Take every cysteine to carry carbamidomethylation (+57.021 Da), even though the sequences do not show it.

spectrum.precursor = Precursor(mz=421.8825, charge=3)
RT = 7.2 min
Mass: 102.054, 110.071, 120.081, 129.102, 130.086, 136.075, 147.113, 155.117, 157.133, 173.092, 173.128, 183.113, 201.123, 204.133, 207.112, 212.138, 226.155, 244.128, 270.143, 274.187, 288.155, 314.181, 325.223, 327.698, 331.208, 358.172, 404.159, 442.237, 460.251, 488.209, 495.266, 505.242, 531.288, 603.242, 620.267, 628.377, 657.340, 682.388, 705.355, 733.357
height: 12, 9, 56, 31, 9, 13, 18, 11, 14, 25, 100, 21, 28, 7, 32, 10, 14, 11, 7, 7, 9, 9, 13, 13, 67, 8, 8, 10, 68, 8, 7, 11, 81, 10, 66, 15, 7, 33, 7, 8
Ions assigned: 102.054 = immonium E | 120.081 = immonium F | 244.128 = b2 | 274.187 = y2 | 314.181 = y3-NH3 | 331.208 = y3 | 358.172 = b3 | 442.237 = y4-H2O | 460.251 = y4 | 488.209 = b4-NH3 | 505.242 = b4 | 531.288 = y5 | 603.242 = b5-NH3 | 620.267 = b5 | 705.355 = a6 | 733.357 = b6
Possible sequences:
* KDNFDIAEGVR (secure)
Modifications: none
Explained intensity: 49%
Backbone bonds with an ion: 8 of 10
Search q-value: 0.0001
Observed mass: 1262.626 Da
Order not shown by the fragments: K1-D2, V10-R11

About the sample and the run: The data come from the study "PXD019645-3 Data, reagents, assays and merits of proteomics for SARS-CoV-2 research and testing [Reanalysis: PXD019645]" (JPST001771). Recorded for this sample: material: cells. Digestion enzyme: trypsin. The mass spectrometer used for acquisition was Orbitrap Fusion Lumos.